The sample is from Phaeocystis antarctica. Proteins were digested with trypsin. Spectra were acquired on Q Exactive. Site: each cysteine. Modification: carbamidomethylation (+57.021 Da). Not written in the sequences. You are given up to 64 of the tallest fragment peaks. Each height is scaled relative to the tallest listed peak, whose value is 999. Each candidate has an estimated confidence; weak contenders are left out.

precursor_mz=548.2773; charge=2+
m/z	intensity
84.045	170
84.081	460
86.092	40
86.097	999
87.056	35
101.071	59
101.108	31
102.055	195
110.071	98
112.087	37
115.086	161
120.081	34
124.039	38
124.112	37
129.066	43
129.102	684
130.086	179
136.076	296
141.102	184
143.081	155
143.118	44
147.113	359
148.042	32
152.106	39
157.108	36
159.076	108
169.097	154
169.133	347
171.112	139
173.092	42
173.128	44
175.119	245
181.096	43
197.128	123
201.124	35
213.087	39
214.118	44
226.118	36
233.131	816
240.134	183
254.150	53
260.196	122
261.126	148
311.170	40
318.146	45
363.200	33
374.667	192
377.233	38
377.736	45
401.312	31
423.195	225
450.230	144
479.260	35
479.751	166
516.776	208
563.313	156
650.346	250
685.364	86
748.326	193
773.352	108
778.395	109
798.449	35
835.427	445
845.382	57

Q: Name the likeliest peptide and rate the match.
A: M(ox)IGQSLSSTR
Estimated probability: 0.99

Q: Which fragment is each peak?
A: 175.119 y1, 363.200 y3, 450.230 y4, 563.313 y5, 650.346 y6, 778.395 y7, 835.427 y8, 261.126 b2, 318.146 b3, 157.108 y1-18, 197.128 b2-64, 254.150 b3-64, 233.131 a2, 84.045 immonium Q-17, 86.097 immonium L/I, 101.071 immonium Q, 112.087 immonium R-17

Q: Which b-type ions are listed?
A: b2 and b3.

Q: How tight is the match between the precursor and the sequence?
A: With a calculated m/z of 548.2768, the error comes to +0.9 ppm.